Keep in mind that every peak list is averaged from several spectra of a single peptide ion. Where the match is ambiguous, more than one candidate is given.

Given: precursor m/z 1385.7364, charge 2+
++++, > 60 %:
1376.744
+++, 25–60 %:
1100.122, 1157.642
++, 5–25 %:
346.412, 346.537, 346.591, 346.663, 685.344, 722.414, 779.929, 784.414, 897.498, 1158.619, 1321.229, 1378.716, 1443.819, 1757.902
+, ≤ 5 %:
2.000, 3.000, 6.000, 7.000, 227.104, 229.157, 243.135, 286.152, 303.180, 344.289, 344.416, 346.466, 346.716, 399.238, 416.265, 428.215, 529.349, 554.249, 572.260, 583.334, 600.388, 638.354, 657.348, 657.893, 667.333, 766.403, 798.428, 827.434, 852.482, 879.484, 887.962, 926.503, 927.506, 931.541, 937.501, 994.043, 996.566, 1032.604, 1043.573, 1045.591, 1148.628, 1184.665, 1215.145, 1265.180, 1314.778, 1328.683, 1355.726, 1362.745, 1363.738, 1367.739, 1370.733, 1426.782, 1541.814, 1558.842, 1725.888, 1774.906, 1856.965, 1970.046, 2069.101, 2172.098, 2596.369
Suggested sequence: ELVDDIVLVSEDEIRNSMIALIQR
Confidence in the match: 99%
PTMs: none | Elemental formula: C119H204N32O41S | Calculated mass: 2769.4582 Da | From protein: L-threonine dehydratase catabolic TdcB (tdcB, P0AGF6) | Location: 253-276
Ions assigned: 1376.744 is parent-H2O 2+, 1100.122 is y19 2+, 1157.642 is y20 2+, 722.414 is y12 2+, 1443.819 is y12, 1757.902 is y15-NH3, 779.929 is y13 2+, 784.414 is b7, 685.344 is b6, 897.498 is b8, 1321.229 is y23 2+, 996.566 is b9, 1314.778 is y11, 2596.369 is b23, 1856.965 is y16-NH3, 1970.046 is y17-NH3, 1045.591 is y9, 887.962 is y15 2+, 994.043 is y17 2+, 572.260 is b5, 600.388 is y5, 937.501 is y16 2+, 1558.842 is y13, 1043.573 is y18 2+, 286.152 is y2-NH3, 303.180 is y2, 766.403 is b7-H2O, 667.333 is b6-H2O, 1215.145 is y21 2+, 554.249 is b5-H2O, 416.265 is y3, 931.541 is y8, 1541.814 is y13-NH3, 1725.888 is b15, 1148.628 is y20-H2O 2+, 529.349 is y4, 1426.782 is y12-NH3, 2069.101 is y18-NH3, 1774.906 is y15, 657.348 is a6, 1184.665 is y10-NH3, 399.238 is y3-NH3, 879.484 is b8-H2O, 243.135 is b2

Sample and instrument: Organism: Escherichia coli. Fragmentation technique: HCD.